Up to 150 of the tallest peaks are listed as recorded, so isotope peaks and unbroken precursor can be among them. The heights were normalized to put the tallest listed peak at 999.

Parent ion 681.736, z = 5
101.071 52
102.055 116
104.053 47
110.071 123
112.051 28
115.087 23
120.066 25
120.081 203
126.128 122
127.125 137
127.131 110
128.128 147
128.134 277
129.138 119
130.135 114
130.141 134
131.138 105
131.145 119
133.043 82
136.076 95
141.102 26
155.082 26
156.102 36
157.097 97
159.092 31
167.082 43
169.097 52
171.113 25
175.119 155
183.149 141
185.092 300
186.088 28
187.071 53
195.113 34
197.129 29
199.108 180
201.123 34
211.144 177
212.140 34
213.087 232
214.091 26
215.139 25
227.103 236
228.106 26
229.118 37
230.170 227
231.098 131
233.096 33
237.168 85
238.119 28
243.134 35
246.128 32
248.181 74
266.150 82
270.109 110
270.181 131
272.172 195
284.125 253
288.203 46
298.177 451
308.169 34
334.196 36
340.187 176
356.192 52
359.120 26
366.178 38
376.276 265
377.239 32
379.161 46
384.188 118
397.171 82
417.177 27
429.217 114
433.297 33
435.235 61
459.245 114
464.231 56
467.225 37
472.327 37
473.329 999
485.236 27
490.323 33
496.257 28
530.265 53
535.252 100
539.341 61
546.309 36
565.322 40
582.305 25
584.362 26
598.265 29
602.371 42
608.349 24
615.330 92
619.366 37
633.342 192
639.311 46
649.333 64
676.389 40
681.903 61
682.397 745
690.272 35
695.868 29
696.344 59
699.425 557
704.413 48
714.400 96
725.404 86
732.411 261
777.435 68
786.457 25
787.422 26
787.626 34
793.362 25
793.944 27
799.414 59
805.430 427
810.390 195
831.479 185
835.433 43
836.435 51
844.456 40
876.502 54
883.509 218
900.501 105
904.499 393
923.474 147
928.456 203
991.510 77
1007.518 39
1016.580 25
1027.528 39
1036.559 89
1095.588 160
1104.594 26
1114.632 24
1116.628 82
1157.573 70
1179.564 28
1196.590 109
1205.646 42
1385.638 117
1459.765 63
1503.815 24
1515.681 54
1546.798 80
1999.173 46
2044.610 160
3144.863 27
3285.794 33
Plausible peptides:
1. (+42.01)-AALMTPGTGAPPAPGDFSGEGSQGLPDPSPEPK(+229.16) [highly likely, 90%]
Chemical formula: C146[13C]4H231N36[15N]O51S
Calculated monoisotopic mass: 3403.6445 Da
Share of listed intensity explained: 40%
Bond coverage: 11 of 32
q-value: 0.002
From protein: Thymidine phosphorylase (TYMP, P19971)
Protein positions: 2-34
Taxon: Homo sapiens
Observed mass: 3403.644 Da
Explained peaks: 101.071 Q immonium; 102.055 E immonium; 104.053 M immonium; 120.081 F immonium; 126.128 reporter ion; 127.125 reporter ion; 127.131 reporter ion; 128.128 reporter ion; 128.134 reporter ion; 129.138 reporter ion; 130.135 reporter ion; 130.141 reporter ion; 131.138 reporter ion; 131.145 reporter ion; 157.097 a2+; 167.082 b2-H2O+; 185.092 b2+; 230.170 intact tag; 237.168 y2++; 266.150 int APP; 270.109 int PGD; 270.181 a3+; 298.177 b3+; 376.276 y1+; 384.188 int PGTGA; 397.171 int PDPS; 417.177 int PGDF; 429.217 b4+; 473.329 y2+; 530.265 b5+; 535.252 int PPAPGD; 584.362 y3-H2O+; 602.371 y3+; 699.425 y4+; 786.457 y5+; 883.509 y6+; 1095.588 y8+

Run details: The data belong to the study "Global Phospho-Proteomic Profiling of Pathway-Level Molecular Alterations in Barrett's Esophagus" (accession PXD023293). The sample was sourced from Homo sapiens. Peptides were generated by digestion with trypsin. Mass spectrometer: Q Exactive HF-X. Fragment m/z values are singly charged equivalents where a charge could be assigned, and as recorded otherwise.